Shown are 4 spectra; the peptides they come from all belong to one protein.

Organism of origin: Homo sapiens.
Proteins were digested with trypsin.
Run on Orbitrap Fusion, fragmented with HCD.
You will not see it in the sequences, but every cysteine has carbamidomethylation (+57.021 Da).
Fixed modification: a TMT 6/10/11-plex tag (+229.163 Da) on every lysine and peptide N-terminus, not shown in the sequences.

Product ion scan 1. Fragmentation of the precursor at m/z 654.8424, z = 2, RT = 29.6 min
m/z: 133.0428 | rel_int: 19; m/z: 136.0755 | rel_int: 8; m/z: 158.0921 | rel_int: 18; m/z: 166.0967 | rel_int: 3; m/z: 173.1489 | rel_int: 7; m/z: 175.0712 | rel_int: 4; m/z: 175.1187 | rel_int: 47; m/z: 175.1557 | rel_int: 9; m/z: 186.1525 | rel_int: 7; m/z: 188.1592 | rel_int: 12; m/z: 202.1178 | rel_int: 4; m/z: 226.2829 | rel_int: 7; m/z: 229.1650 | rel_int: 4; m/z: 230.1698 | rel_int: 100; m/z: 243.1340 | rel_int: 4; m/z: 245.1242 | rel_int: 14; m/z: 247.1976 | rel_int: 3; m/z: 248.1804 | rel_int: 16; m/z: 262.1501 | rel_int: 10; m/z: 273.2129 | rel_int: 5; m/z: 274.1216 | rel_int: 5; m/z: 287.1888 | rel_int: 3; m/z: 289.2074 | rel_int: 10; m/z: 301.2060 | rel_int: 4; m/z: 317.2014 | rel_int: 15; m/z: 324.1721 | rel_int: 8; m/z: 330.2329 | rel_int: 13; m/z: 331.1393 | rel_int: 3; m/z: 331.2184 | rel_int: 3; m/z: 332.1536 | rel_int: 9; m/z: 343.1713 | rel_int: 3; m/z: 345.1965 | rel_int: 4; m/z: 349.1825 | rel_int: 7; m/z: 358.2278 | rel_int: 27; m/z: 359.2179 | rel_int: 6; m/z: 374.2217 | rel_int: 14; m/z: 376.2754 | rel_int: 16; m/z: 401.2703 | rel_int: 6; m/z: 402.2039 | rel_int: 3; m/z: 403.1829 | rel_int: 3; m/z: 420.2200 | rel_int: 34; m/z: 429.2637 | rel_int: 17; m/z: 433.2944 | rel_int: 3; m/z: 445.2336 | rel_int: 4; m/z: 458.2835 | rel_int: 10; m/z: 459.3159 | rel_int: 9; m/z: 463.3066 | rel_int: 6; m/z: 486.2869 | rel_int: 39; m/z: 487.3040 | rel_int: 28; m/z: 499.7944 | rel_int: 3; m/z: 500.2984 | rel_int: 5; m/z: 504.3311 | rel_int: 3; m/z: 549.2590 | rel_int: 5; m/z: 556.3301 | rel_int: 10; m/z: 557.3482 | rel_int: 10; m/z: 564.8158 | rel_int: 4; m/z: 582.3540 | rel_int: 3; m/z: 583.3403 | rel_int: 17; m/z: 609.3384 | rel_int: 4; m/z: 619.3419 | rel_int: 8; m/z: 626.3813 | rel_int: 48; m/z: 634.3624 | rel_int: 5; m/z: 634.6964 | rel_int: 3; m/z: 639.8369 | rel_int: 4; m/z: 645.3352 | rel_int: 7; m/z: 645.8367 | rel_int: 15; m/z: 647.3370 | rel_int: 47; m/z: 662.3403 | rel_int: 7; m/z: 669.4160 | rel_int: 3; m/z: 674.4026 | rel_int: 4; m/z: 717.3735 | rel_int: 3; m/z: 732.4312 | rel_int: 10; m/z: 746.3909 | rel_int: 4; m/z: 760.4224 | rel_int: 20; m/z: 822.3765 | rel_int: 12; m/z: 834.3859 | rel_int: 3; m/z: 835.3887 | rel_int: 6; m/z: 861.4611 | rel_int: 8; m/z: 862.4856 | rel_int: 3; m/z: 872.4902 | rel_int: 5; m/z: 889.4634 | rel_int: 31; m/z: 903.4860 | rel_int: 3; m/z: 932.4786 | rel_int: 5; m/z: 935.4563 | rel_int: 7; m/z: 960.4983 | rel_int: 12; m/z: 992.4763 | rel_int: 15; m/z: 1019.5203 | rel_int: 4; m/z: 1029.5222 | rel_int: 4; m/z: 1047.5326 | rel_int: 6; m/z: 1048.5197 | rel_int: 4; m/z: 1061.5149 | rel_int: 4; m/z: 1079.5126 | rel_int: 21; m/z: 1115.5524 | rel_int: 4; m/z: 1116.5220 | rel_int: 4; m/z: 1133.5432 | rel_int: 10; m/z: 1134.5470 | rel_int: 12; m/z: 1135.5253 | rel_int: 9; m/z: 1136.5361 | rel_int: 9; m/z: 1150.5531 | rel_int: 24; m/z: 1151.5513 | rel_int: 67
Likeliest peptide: SGLCIEASSR
Estimated probability: 0.99
Fragment annotation: 133.0428 -> imm C(cam), 158.0921 -> y(1)-NH3+, 175.1187 -> y(1)+, 230.1698 -> intact tag, 245.1242 -> y(2)-NH3+, 262.1501 -> y(2)+, 289.2074 -> a(1)+, 317.2014 -> b(1)+, 332.1536 -> y(3)-NH3+, 349.1825 -> y(3)+, 374.2217 -> b(2)+, 402.2039 -> y(4)-H2O+, 403.1829 -> y(7)-NH3++, 420.2200 -> y(4)+, 459.3159 -> a(3)+, 487.3040 -> b(3)+, 549.2590 -> y(5)+, 619.3419 -> a(4)+, 645.8367 -> parent-H2O++, 647.3370 -> b(4)+, 662.3403 -> y(6)+, 760.4224 -> b(5)+, 822.3765 -> y(7)+, 889.4634 -> b(6)+, 935.4563 -> y(8)+, 960.4983 -> b(7)+, 992.4763 -> y(9)+, 1029.5222 -> b(8)-H2O+, 1047.5326 -> b(8)+, 1134.5470 -> b(9)+

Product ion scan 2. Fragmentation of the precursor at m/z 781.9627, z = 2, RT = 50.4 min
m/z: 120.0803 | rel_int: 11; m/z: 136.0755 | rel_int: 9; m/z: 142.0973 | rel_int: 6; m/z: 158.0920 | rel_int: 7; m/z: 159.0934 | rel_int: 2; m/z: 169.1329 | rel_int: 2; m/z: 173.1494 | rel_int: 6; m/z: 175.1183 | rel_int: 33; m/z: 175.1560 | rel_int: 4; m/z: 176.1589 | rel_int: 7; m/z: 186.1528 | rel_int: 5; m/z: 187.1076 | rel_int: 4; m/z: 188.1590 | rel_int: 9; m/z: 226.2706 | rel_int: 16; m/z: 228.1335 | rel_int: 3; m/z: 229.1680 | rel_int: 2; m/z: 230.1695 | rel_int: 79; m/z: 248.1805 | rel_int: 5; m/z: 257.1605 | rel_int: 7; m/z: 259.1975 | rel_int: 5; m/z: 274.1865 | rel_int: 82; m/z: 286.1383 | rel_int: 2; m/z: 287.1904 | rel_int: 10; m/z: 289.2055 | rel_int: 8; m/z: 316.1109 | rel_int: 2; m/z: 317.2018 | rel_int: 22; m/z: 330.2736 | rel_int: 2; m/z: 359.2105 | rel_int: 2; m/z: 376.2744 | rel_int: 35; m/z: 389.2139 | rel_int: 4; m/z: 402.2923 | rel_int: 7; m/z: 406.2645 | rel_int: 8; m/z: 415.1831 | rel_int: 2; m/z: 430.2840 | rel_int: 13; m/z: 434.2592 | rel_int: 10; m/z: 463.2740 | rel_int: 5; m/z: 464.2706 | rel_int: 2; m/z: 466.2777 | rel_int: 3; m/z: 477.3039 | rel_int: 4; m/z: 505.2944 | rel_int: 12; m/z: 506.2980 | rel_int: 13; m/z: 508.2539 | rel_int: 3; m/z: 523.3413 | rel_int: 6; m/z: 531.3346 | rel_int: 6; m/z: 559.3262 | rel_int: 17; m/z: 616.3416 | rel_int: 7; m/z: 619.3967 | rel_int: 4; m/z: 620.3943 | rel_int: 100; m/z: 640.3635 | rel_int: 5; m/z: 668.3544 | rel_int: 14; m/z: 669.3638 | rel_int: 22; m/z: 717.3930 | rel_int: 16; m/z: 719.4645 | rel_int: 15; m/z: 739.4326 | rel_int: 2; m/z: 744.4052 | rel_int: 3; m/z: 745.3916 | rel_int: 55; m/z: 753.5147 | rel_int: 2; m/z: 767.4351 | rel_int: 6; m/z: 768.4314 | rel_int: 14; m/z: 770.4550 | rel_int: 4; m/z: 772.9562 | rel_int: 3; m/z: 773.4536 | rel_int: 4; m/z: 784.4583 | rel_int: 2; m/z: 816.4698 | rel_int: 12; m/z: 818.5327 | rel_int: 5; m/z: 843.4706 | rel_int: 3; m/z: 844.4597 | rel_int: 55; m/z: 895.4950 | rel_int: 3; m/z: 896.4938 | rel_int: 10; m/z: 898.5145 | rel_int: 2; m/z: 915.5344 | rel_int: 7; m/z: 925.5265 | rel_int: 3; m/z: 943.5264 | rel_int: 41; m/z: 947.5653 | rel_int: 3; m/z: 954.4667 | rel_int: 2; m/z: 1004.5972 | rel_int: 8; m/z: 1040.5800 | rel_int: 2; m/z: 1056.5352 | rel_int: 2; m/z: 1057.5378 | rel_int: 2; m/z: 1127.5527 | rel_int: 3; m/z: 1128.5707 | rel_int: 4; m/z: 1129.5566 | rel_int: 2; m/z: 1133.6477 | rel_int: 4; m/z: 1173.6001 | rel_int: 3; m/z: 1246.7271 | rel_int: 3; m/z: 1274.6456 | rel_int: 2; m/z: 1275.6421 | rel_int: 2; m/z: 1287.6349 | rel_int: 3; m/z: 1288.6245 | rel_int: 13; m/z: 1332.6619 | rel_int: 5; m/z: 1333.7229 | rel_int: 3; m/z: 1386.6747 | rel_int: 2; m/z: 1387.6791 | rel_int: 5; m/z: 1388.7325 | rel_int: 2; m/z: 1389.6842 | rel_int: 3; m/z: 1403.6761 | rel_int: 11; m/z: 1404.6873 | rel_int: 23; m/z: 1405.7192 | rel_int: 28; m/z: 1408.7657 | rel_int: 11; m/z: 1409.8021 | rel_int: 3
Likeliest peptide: SLEGEVVPFK
Estimated probability: 0.99
Fragment annotation: 120.0803 -> imm F, 230.1695 -> intact tag, 286.1383 -> int(GEV), 289.2055 -> a(1)+, 316.1109 -> int(EGE), 317.2018 -> b(1)+, 376.2744 -> y(1)+, 402.2923 -> a(2)+, 415.1831 -> int(EGEV), 430.2840 -> b(2)+, 523.3413 -> y(2)+, 531.3346 -> a(3)+, 559.3262 -> b(3)+, 616.3416 -> b(4)+, 620.3943 -> y(3)+, 717.3930 -> a(5)+, 719.4645 -> y(4)+, 745.3916 -> b(5)+, 772.9562 -> parent-H2O++, 773.4536 -> parent-NH3++, 816.4698 -> a(6)+, 818.5327 -> y(5)+, 844.4597 -> b(6)+, 915.5344 -> a(7)+, 925.5265 -> b(7)-H2O+, 943.5264 -> b(7)+, 947.5653 -> y(6)+, 1004.5972 -> y(7)+, 1040.5800 -> b(8)+, 1133.6477 -> y(8)+, 1246.7271 -> y(9)+

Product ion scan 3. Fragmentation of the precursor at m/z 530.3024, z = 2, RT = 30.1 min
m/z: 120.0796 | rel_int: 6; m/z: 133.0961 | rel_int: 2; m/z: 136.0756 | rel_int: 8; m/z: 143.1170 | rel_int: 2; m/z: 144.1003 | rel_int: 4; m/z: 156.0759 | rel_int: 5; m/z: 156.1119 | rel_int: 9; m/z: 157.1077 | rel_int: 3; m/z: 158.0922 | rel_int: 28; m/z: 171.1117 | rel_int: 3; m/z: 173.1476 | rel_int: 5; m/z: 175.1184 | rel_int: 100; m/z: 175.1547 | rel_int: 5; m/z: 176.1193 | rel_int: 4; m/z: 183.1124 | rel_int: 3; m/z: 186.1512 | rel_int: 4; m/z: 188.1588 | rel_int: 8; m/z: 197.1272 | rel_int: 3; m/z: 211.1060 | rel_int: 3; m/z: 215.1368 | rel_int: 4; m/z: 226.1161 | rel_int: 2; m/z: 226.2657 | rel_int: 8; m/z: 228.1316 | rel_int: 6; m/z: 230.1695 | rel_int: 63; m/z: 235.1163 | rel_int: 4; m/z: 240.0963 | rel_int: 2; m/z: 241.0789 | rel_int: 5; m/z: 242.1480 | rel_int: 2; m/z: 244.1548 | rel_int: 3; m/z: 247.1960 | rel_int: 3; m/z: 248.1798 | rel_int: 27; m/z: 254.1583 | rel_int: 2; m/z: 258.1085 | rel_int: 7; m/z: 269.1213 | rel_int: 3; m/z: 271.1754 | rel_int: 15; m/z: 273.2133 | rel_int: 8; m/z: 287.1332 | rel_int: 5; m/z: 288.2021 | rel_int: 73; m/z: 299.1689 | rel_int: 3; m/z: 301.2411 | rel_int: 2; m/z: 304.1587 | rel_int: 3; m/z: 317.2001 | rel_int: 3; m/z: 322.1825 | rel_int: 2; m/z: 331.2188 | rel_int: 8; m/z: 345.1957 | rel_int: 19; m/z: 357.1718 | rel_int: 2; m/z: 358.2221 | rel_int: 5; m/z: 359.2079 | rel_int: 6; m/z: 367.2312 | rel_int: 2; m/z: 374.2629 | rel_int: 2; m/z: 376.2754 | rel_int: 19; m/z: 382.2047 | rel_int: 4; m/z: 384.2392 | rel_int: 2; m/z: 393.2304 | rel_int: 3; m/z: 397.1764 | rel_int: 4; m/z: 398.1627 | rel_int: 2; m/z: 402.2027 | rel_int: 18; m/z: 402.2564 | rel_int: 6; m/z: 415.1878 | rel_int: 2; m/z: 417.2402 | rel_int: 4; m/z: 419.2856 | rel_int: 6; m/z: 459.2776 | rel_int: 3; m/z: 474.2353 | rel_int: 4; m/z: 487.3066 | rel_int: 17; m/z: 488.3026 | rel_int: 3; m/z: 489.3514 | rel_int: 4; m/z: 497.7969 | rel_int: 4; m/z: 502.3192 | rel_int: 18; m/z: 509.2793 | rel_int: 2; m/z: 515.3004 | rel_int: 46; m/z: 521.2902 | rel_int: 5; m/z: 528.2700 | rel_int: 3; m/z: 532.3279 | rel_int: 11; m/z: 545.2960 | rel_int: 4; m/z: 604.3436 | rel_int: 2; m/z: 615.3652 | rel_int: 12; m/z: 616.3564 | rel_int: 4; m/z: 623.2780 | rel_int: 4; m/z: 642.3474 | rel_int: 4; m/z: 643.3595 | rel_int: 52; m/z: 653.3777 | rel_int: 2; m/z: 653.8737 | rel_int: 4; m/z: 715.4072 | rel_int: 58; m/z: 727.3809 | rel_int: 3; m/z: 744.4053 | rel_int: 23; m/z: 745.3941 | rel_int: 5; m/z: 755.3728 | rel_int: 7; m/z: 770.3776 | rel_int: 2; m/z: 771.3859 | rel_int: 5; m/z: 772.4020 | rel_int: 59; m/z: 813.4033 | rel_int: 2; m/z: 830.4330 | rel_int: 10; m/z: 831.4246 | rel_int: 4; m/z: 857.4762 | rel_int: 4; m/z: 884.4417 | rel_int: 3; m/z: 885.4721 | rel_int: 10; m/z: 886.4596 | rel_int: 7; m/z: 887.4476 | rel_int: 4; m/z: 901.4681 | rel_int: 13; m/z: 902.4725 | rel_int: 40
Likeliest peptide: DGLQELR
Estimated probability: 0.95
Fragment annotation: 143.1170 -> int(GL-CO), 157.1077 -> y(1)-H2O+, 158.0922 -> y(1)-NH3+, 171.1117 -> int(GL), 175.1184 -> y(1)+, 230.1695 -> intact tag, 240.0963 -> int(QE-H2O), 242.1480 -> int(LQ), 258.1085 -> int(QE), 271.1754 -> y(2)-NH3+, 288.2021 -> y(2)+, 299.1689 -> int(GLQ), 317.2001 -> a(1)+, 345.1957 -> b(1)+, 417.2402 -> y(3)+, 487.3066 -> a(3)+, 515.3004 -> b(3)+, 528.2700 -> y(4)-NH3+, 615.3652 -> a(4)+, 643.3595 -> b(4)+, 715.4072 -> y(6)+, 744.4053 -> a(5)+, 755.3728 -> b(5)-NH3+, 772.4020 -> b(5)+

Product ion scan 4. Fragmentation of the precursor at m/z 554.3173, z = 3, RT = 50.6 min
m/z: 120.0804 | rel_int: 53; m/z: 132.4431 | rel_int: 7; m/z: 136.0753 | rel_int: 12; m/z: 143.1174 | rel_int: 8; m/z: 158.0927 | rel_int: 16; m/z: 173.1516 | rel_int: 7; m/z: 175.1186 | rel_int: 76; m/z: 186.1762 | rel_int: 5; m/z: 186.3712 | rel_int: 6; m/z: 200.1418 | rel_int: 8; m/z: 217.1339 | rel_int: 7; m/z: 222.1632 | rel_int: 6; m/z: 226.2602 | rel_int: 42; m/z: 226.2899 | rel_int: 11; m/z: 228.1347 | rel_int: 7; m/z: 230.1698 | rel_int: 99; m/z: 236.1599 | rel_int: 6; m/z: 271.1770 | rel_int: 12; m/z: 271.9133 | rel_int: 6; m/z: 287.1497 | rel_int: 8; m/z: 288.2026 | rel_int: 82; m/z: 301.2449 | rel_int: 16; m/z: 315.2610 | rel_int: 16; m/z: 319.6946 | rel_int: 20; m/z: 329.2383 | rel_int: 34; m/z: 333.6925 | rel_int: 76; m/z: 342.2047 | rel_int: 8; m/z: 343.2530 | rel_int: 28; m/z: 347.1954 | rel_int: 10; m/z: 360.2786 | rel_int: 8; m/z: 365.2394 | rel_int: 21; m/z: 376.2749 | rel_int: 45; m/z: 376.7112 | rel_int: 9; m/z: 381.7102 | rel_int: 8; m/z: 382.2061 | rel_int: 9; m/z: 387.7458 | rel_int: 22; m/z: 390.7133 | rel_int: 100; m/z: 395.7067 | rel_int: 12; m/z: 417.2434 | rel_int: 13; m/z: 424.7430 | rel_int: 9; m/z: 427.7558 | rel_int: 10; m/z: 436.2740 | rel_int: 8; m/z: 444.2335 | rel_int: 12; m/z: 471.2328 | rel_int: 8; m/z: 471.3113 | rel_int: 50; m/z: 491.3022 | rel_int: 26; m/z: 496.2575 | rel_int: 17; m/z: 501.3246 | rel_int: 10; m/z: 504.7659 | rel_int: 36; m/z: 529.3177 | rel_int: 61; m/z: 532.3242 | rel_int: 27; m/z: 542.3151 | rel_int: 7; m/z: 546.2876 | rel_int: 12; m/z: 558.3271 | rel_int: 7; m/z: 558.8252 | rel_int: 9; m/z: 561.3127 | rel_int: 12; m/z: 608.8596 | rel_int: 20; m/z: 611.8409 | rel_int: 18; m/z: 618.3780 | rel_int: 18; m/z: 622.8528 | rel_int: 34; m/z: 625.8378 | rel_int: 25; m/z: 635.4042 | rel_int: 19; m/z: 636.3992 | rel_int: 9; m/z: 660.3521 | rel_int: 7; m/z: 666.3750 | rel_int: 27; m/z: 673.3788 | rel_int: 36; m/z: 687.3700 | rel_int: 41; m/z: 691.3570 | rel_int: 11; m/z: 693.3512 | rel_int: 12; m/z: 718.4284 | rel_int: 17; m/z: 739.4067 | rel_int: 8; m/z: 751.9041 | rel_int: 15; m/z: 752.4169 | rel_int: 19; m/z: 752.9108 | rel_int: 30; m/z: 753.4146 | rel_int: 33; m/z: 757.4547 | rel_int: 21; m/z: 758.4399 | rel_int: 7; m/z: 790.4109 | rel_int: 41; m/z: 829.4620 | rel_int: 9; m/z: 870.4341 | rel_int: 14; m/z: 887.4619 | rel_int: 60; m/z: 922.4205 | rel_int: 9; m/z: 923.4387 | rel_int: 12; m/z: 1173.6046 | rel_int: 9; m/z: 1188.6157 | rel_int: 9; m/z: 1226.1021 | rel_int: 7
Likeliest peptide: LQFRPPFEEIR
Estimated probability: 0.99
Fragment annotation: 120.0804 -> imm F, 158.0927 -> y(1)-NH3+, 175.1186 -> y(1)+, 230.1698 -> intact tag, 271.1770 -> y(2)-NH3+, 288.2026 -> y(2)+, 315.2610 -> a(1)+, 343.2530 -> b(1)+, 387.7458 -> b(4)++, 395.7067 -> y(6)++, 417.2434 -> y(3)+, 427.7558 -> b(5)-NH3++, 436.2740 -> b(5)++, 444.2335 -> y(7)++, 471.3113 -> b(2)+, 546.2876 -> y(4)+, 558.3271 -> b(7)++, 558.8252 -> b(7)++ isotope, 618.3780 -> b(3)+, 622.8528 -> b(8)++, 687.3700 -> b(9)++, 693.3512 -> y(5)+, 757.4547 -> b(4)-NH3+, 790.4109 -> y(6)+, 870.4341 -> y(7)-NH3+, 887.4619 -> y(7)+, 1173.6046 -> y(9)-NH3+

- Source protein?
  Cytoplasmic dynein 2 heavy chain 1 (DYNC2H1, Q8NCM8).